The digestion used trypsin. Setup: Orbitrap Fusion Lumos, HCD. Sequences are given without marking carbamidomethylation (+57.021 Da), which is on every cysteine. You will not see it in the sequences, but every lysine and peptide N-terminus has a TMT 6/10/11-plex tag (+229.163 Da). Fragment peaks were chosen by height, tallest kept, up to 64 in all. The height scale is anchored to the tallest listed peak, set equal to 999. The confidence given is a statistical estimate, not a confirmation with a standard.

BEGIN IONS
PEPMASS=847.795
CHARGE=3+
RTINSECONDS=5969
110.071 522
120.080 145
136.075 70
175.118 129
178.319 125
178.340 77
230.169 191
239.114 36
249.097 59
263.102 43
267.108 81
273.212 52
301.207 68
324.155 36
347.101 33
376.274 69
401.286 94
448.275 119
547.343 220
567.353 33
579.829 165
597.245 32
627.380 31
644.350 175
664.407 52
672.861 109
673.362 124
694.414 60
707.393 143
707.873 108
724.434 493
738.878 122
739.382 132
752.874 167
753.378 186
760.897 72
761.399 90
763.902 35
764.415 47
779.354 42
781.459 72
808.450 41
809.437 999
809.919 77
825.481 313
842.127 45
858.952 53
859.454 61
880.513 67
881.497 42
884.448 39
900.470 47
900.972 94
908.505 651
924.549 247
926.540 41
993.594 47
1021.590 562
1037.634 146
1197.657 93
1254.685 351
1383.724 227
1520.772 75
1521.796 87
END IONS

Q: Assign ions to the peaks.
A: {"175.118": "y1", "401.286": "y3", "627.380": "y5", "724.434": "y6", "825.481": "y7", "924.549": "y8", "1037.634": "y9", "1197.657": "y10", "1254.685": "y11", "1383.724": "y12", "760.897": "y13²⁺", "301.207": "b1", "448.275": "b2", "547.343": "b3", "694.414": "b4", "809.437": "b5", "908.505": "b6", "1021.590": "b7", "579.829": "b8²⁺", "644.350": "b9²⁺", "672.861": "b10²⁺", "752.874": "b11²⁺", "858.952": "b13²⁺", "808.450": "y7-NH3", "900.470": "b14-H2O²⁺", "273.212": "a1", "880.513": "a6", "993.594": "a7", "842.127": "precursor-NH3³⁺", "239.114": "HE-CO internal", "249.097": "HE-H2O internal", "263.102": "FD internal", "267.108": "HE internal", "324.155": "PPE internal", "347.101": "EGC internal", "110.071": "Imm-H", "120.080": "Imm-F", "230.169": "tag ion", "673.362": "b10²⁺ isotope", "753.378": "b11²⁺ isotope", "761.399": "y13²⁺ isotope", "859.454": "b13²⁺ isotope", "900.972": "b14-H2O²⁺ isotope"}

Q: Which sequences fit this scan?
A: AFVFDVIHEGCLVTPPELLR
How sure: almost certain
Alternative assignments: none close

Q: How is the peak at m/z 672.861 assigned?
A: m/z 672.861: b10²⁺, the first 10 residues (AFVFDVIHEG), charge 2+.

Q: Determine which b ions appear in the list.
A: b1, b2, b3, b4, b5, b6, b7, b8, b9, b10, b11 and b13.

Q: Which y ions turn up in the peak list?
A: y1, y3, y5, y6, y7, y8, y9, y10, y11, y12 and y13.